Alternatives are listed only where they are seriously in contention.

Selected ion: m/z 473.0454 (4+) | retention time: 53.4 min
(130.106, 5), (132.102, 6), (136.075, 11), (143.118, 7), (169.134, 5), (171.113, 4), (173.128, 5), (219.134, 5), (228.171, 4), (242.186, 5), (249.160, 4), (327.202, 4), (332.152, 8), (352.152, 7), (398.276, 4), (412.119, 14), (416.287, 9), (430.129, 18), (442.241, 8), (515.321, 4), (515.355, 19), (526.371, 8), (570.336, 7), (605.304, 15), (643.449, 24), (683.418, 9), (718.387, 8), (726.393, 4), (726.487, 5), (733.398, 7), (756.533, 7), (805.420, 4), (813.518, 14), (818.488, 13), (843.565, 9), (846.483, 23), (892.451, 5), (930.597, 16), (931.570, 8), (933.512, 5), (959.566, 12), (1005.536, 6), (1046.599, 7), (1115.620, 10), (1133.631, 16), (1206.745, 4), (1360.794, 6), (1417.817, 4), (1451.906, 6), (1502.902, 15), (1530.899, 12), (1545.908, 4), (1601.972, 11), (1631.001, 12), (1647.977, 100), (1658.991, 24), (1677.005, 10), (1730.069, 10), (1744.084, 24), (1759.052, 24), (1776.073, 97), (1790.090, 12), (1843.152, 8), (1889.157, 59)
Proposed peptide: LKGRLDYLSSLKVKGLV
Probability correct: 99%
Modifications: none
Precursor error: +0.8 ppm
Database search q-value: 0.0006
From protein: Amino acid transporter heavy chain SLC3A2 (SLC3A2, P08195)
Observed mass: 1888.152 Da
Order not shown by the fragments: G3-D6, L16-V17
Ions assigned: Y immonium 136.075, int(GL-CO) 143.118, int(GL) 171.113, int(KV) 228.171, b2 242.186, y4-H2O 398.276, y4 416.287, int(GRLD) 442.241, y5 515.355, y6 643.449, b6 683.418, y7 756.533, a7 818.488, y8 843.565, b7 846.483, y9 930.597, a8 931.570, b8 959.566, b9 1046.599, b10-H2O 1115.620, b10 1133.631, y11 1206.745, y13-NH3 1417.817, b14 1601.972, a15 1631.001, y15 1647.977, b15 1658.991, y16-NH3 1759.052, y16 1776.073, p 1889.157

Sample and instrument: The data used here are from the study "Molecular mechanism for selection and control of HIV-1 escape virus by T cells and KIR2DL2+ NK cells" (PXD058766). The study's record names Homo sapiens and Human immunodeficiency virus 1. The study examines how HLA-C*12:02-restricted CD8+ T cells select an HIV-1 Pol escape mutant (PolV472A) and how KIR2DL2+ NK cells recognise cells infected with it. HLA class I immunopeptidomes were profiled from CD4.221-C*12:02 cells infected with wild-type NL4-3 or the PolV472A mutant virus, each sample split into odd and even HPLC fraction pools. Recorded for this sample: strain: CD4.221-C*12:02; material: B lymphoblastoid cells; treatment: HIV-1 NL4-3 PolV472A infection; genotype: virus Pol V472A mutant; time: 3 days post infection; extract: HLA class I peptides (W6/32 immunoprecipitation); fraction: even fraction pool. Take into account that no protease digestion was applied to these peptides. Run on Q Exactive HF.